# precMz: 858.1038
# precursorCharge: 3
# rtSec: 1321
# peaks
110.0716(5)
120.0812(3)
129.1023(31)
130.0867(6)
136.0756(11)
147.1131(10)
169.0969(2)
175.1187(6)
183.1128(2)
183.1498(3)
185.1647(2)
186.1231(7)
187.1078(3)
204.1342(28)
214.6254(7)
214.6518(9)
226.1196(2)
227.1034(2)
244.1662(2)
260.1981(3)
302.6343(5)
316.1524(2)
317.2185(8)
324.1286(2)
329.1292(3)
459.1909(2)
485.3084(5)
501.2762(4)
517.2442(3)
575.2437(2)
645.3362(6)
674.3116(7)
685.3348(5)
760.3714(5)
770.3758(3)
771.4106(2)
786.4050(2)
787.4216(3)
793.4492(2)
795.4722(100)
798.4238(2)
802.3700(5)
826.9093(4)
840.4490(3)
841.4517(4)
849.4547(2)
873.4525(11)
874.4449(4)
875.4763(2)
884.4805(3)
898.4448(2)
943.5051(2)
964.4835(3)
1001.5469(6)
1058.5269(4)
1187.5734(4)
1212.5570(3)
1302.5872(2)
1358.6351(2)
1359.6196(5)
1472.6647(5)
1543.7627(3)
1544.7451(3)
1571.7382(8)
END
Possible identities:
  [-17.0265]-QVSYNVLRDENGNVKLDC[+57.0215]PAIGK: confident, 99%
Modified residues: cyclisation to pyroglutamate on the N-terminus and carbamidomethylation on C18 | Theoretical neutral mass: 2571.2751 Da | Backbone bonds with an ion: 15 of 22 | Source protein: Uncharacterized protein (LOC100842588, I1ITD0) | Position in protein: 134-156 | Order not shown by the fragments: Q1-N5, L7-R8, N11-G12, P19-A20
Annotation:
129.1023,y1-H2O
130.0867,y1-NH3
136.0756,immonium Y
147.1131,y1
183.1128,a2
186.1231,y2-H2O
187.1078,y2-NH3
204.1342,y2
317.2185,y3
329.1292,int. C[+57.0215]PA
485.3084,y5
501.2762,y9++
517.2442,int. KLDC[+57.0215]
575.2437,b5
645.3362,y6
674.3116,b6
760.3714,y7
770.3758,b7-NH3
873.4525,y8
898.4448,b16-NH3++
943.5051,b8
964.4835,b17++
1001.5469,y9
1058.5269,b9
1187.5734,b10
1358.6351,b12
1472.6647,b13
1571.7382,b14

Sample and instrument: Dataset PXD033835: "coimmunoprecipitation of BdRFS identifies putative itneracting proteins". The material is from Brachypodium distachyon. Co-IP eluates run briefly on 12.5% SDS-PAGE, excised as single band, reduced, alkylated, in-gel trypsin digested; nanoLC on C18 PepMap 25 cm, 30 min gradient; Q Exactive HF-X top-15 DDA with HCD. The sample: material: leaf; health: healthy; extract: co-immunoprecipitation eluate, in-gel trypsin digest. Proteolysis was carried out with trypsin. MS2 fragmentation method: HCD.